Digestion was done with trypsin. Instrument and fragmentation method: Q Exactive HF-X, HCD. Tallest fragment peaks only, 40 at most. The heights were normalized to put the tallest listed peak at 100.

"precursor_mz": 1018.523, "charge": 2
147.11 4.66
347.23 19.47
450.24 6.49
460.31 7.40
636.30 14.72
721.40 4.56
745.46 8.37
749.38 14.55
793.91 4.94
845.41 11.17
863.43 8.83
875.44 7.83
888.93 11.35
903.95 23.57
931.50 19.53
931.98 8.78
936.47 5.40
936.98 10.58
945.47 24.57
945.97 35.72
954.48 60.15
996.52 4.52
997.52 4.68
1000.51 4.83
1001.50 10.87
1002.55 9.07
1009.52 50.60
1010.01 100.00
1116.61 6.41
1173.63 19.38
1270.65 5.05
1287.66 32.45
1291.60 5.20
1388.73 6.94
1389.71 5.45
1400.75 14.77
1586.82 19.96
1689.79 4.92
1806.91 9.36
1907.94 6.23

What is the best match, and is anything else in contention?
- KTGYGEINGNAGEREISLK, 99%

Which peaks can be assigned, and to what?
y1: 147.11
y3: 347.23
b4: 450.24
y4: 460.31
b6: 636.30
y6: 745.46
b7: 749.38
y15++: 793.91
b16++: 845.41
b8: 863.43
y16++: 875.44
b17++: 888.93
y17++: 903.95
b18-H2O++: 936.47
b18-NH3++: 936.98
b18++: 945.47
y18-NH3++: 945.97
y18++: 954.48
y9: 1002.55
precursor-H2O++: 1009.52
precursor-NH3++: 1010.01
y10: 1116.61
y11: 1173.63
y12-NH3: 1270.65
y12: 1287.66
b13: 1291.60
y13: 1400.75
y15: 1586.82
b16: 1689.79
y17: 1806.91
y18: 1907.94

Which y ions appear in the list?
y1, y3, y4, y6, y9, y10, y11, y12, y13, y15, y16, y17 and y18.

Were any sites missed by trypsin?
Yes: after K1 and R14 (2 in all).

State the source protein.
FMR1-interacting protein NUFIP2 (Nufip2, Q5F2E7), residues 92 to 110.